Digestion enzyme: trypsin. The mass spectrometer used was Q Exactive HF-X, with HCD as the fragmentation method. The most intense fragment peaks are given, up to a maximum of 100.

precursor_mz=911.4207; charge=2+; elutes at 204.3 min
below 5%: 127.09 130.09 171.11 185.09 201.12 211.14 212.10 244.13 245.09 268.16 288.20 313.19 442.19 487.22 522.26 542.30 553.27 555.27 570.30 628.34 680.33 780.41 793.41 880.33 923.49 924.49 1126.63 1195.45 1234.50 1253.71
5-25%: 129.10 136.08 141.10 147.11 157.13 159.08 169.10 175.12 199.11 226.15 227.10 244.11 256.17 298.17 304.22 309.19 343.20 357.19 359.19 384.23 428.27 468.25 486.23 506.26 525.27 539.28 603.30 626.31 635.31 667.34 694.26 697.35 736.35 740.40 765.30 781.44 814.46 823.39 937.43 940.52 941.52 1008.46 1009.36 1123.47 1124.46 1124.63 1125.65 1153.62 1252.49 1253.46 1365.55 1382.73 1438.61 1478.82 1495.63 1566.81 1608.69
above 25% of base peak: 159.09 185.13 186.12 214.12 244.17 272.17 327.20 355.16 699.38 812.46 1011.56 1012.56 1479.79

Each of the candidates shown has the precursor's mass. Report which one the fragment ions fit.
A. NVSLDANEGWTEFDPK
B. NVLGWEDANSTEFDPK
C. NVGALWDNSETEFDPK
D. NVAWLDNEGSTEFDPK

Answer: B
Matched b and y ions: 8 for A, 15 for B, 8 for C and 10 for D.

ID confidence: very strong, 99%
Assigned peaks:
147.11: y1 +K
244.17: y2 +P
359.19: y3 +D
506.26: y4 +F
635.31: y5 +E
736.35: y6 +T
823.39: y7 +S
937.43: y8 +N
1008.46: y9 +A
1438.61: y12 +WED
1495.63: y13 +G
214.12: b2 +NV
327.20: b3 +L
384.23: b4 +G
570.30: b5 +W
129.10: y1-H2O
130.09: y1-NH3
226.15: y2-H2O
309.19: b3-H2O
553.27: b5-NH3
186.12: a2
486.23: int LGWE
159.09: immonium W